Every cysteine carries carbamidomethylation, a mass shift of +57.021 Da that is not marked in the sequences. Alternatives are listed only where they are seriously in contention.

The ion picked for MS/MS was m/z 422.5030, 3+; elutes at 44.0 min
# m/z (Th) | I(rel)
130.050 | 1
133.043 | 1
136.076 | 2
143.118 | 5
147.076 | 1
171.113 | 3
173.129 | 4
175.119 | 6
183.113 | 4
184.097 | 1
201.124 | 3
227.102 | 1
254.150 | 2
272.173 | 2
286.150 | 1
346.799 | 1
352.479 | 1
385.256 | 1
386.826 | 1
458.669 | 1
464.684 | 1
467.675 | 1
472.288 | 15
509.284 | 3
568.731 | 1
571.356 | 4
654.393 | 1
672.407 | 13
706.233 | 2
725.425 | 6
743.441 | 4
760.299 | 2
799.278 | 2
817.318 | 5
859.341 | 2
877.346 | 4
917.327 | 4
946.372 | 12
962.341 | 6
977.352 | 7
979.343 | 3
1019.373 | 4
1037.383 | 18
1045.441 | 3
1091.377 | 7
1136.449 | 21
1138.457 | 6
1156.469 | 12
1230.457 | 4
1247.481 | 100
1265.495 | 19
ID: unknown
Observed mass: 1264.487 Da

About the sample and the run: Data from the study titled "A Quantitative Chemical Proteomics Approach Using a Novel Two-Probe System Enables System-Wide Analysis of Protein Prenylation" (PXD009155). Species in the dataset: Homo sapiens and Mus musculus. Proteolytic enzyme: trypsin. The instrument was Q Exactive.